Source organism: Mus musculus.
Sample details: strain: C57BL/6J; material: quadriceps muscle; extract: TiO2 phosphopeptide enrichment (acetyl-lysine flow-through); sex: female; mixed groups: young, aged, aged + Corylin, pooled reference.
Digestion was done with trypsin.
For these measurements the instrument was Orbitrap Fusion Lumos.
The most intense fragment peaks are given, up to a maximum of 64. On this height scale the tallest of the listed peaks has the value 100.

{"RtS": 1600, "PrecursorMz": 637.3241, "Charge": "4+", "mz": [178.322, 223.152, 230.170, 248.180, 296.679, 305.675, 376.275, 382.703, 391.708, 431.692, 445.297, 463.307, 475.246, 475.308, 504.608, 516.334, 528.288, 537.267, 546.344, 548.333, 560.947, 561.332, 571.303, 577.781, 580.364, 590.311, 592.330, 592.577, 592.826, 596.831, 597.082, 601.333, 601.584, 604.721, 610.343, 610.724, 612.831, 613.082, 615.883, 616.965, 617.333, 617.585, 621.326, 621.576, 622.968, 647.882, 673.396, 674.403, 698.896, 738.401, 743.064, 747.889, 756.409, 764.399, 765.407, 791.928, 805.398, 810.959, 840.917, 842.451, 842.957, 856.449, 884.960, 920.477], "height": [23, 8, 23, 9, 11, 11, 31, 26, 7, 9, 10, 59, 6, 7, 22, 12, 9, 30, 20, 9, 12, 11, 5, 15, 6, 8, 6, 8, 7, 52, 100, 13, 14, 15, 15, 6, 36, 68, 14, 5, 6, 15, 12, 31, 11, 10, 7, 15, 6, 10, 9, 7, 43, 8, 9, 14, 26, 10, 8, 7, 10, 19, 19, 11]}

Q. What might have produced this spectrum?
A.
1. (+229.16)-K(+229.16)RHS(+79.97)GDFGADAQGAM(+15.99)SK(+229.16)	99%

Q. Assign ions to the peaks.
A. 223.152 (y2-H2O++), 230.170 (intact tag), 305.675 (y3++), 376.275 (y1), 445.297 (y2-H2O), 463.307 (y2), 475.246 (b8+++), 475.308 (b4-H3PO4++), 537.267 (b10+++), 546.344 (y3-CH4SO), 560.947 (b11+++), 561.332 (b6-H3PO4++), 592.330 (y3-H2O), 610.343 (y3), 612.831 (parent-H3PO4++++), 613.082 (parent-H3PO4++++ M+1), 621.326 (parent-CH4SO++++), 621.576 (parent-CH4SO++++ M+1), 674.403 (y5-CH4SO), 698.896 (b9-H3PO4++), 738.401 (y5), 747.889 (b9++), 756.409 (b10-H3PO4++), 791.928 (b11-H3PO4++), 805.398 (b10++), 840.917 (b11++), 920.477 (y7-NH3)

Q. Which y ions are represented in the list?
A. y1, y2, y3 and y5.

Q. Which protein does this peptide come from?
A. Myoglobin (Mb, P04247), residues 118 to 134.

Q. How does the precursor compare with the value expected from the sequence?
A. The calculated m/z comes out at 637.3252, for an error of -1.7 ppm.

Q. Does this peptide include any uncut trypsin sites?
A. 2 (after K1 and R2).